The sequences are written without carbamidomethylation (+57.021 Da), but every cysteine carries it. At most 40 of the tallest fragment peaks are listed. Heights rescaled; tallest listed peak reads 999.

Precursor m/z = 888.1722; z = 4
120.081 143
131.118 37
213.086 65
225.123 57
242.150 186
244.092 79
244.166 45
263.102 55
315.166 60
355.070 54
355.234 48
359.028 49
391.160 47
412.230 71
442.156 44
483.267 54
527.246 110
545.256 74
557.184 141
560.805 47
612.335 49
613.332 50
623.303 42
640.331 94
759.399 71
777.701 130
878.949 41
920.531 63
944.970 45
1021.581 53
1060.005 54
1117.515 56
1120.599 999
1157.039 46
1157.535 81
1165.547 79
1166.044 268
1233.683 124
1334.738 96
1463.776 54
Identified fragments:
412.230 → y3 +HQK
483.267 → y4 +A
920.531 → y8
1021.581 → y9 +T
944.970 → y16^2+
1165.547 → y20^2+
242.150 → b2 +LQ
355.234 → b3 +L
612.335 → b5 +QE
759.399 → b6 +F
878.949 → y15-17^2+
1157.039 → y20-17^2+
225.123 → b2-17
391.160 → int(FDQ)
442.156 → int(PDND)
557.184 → int(PDNDD)
120.081 → Imm-F
1157.535 → y20-17^2+ 13C
Match: LQLQEFFDQAPDNDDPNFEHQTPNLLAHQK 90%
Elemental formula: C157H229N43O52; Mass error: +0.0 ppm; Backbone bonds with an ion: 10 of 29; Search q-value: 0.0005; Precursor neutral mass: 3548.660 Da; Residues whose order the peaks leave open: L1-Q2, Q4-E5, F7-A10, P11-D14, D15-Q21, P23-L26, H28-K30

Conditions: Cleavage enzyme: trypsin. Acquisition was done on Orbitrap Fusion.